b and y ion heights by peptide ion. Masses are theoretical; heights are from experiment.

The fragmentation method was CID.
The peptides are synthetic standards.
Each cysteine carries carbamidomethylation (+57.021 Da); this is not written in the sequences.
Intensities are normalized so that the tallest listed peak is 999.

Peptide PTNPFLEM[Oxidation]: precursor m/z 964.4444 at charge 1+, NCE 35
m/z 295.096 (30) y2; m/z 313.151 (40) b3; m/z 408.180 (50) y3; m/z 410.203 (20) b4; m/z 555.248 (40) y4; m/z 557.272 (110) b5; m/z 652.301 (999) y5; m/z 670.356 (370) b6; m/z 766.344 (160) y6; m/z 799.398 (629) b7
m/z 867.392 (10) y7

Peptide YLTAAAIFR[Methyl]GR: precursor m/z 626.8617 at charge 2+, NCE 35
m/z 232.140 (370) y2; m/z 277.155 (519) b2; m/z 331.708 (180) y5^2+; m/z 367.227 (260) y6^2+; m/z 378.202 (450) b3; m/z 402.257 (200) y3; m/z 438.264 (350) y8^2+; m/z 449.239 (170) b4; m/z 488.788 (999) y9^2+; m/z 511.295 (160) b9^2+
m/z 520.277 (460) b5; m/z 539.806 (100) b10^2+; m/z 545.330 (460) y10^2+; m/z 549.326 (360) y4; m/z 591.314 (569) b6; m/z 662.410 (360) y5; m/z 704.398 (210) b7; m/z 733.447 (559) y6; m/z 804.484 (410) y7; m/z 851.466 (120) b8
m/z 875.521 (210) y8; m/z 976.569 (420) y9; m/z 1021.583 (240) b9; m/z 1078.604 (320) b10; m/z 1089.653 (60) y10

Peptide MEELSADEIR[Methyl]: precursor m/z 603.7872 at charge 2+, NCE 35
m/z 189.135 (90) y1; m/z 261.090 (310) b2; m/z 302.219 (80) y2; m/z 309.166 (10) y5^2+; m/z 352.682 (60) y6^2+; m/z 390.133 (320) b3; m/z 409.224 (30) y7^2+; m/z 431.261 (130) y3; m/z 473.746 (100) y8^2+; m/z 503.217 (440) b4
m/z 538.267 (70) y9^2+; m/z 546.288 (609) y4; m/z 590.249 (140) b5; m/z 617.325 (390) y5; m/z 661.286 (110) b6; m/z 704.357 (999) y6; m/z 776.313 (70) b7; m/z 817.441 (370) y7; m/z 905.356 (40) b8; m/z 946.484 (539) y8
m/z 1018.440 (70) b9; m/z 1075.527 (50) y9

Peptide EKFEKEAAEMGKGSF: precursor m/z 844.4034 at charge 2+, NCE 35
m/z 253.118 (10) y2; m/z 258.145 (10) b2; m/z 405.213 (60) b3; m/z 438.235 (60) y4; m/z 495.256 (180) y5; m/z 513.732 (20) y10^2+; m/z 531.759 (140) b9^2+; m/z 534.256 (80) b4; m/z 625.790 (10) b11^2+; m/z 626.297 (250) y6
m/z 642.300 (50) y12^2+; m/z 662.351 (120) b5; m/z 689.837 (220) b12^2+; m/z 715.835 (120) y13^2+; m/z 718.348 (210) b13^2+; m/z 755.339 (260) y7; m/z 761.864 (500) b14^2+; m/z 779.882 (440) y14^2+; m/z 791.393 (80) b6; m/z 826.376 (999) y8
m/z 862.430 (80) b7; m/z 897.413 (270) y9; m/z 933.468 (170) b8; m/z 1026.456 (210) y10; m/z 1062.510 (210) b9; m/z 1154.551 (150) y11; m/z 1193.551 (140) b10; m/z 1250.572 (90) b11; m/z 1283.594 (80) y12; m/z 1430.662 (100) y13

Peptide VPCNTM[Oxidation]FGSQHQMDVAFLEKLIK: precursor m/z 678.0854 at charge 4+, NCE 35
m/z 260.197 (10) y2; m/z 357.159 (10) b3; m/z 372.255 (20) y6^2+; m/z 373.281 (20) y3; m/z 445.789 (60) y7^2+; m/z 481.308 (30) y8^2+; m/z 501.376 (20) y4; m/z 530.842 (60) y9^2+; m/z 567.312 (20) y14^3+; m/z 572.250 (20) b5
m/z 588.355 (40) y10^2+; m/z 596.322 (20) y15^3+; m/z 615.329 (30) y16^3+; m/z 630.419 (100) y5; m/z 653.876 (999) y11^2+; m/z 664.352 (190) y17^3+; m/z 702.295 (10) b12^2+; m/z 713.364 (40) y18^3+; m/z 717.905 (30) y12^2+; m/z 719.285 (10) b6
m/z 743.503 (80) y6; m/z 747.047 (40) y19^3+; m/z 767.815 (30) b13^2+; m/z 779.687 (30) b20^3+; m/z 785.061 (50) y20^3+; m/z 786.434 (40) y13^2+; m/z 817.382 (70) b21^3+; m/z 825.329 (170) b14^2+; m/z 838.404 (190) y21^3+; m/z 850.464 (20) y14^2+
m/z 855.076 (50) b22^3+; m/z 866.354 (20) b7; m/z 870.755 (120) y22^3+; m/z 874.863 (80) b15^2+; m/z 890.571 (90) y7; m/z 910.382 (120) b16^2+; m/z 923.375 (10) b8; m/z 961.608 (60) y8; m/z 983.916 (10) b17^2+; m/z 1040.458 (10) b18^2+
m/z 1069.542 (10) y18^2+; m/z 1104.979 (20) b19^2+; m/z 1120.066 (10) y19^2+

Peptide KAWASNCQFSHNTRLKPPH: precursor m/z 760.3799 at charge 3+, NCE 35
m/z 253.130 (30) y2; m/z 350.182 (220) y3; m/z 386.219 (20) b3; m/z 457.256 (40) b4; m/z 478.277 (10) y4; m/z 544.288 (20) b5; m/z 550.310 (30) y9^2+; m/z 593.826 (50) y10^2+; m/z 658.331 (20) b6; m/z 659.293 (30) b11^2+
m/z 667.360 (30) y11^2+; m/z 716.315 (40) b12^2+; m/z 731.389 (50) y12^2+; m/z 747.462 (40) y6; m/z 811.404 (50) y13^2+; m/z 844.889 (40) b14^2+; m/z 848.510 (20) y7; m/z 868.426 (80) y14^2+; m/z 901.431 (120) b15^2+; m/z 911.942 (290) y15^2+
m/z 946.420 (10) b8; m/z 947.460 (320) y16^2+; m/z 962.553 (30) y8; m/z 965.479 (999) b16^2+; m/z 1014.005 (90) b17^2+; m/z 1040.500 (330) y17^2+; m/z 1062.531 (80) b18^2+; m/z 1076.019 (320) y18^2+; m/z 1093.488 (20) b9; m/z 1099.612 (10) y9
m/z 1180.520 (10) b10; m/z 1801.855 (20) b15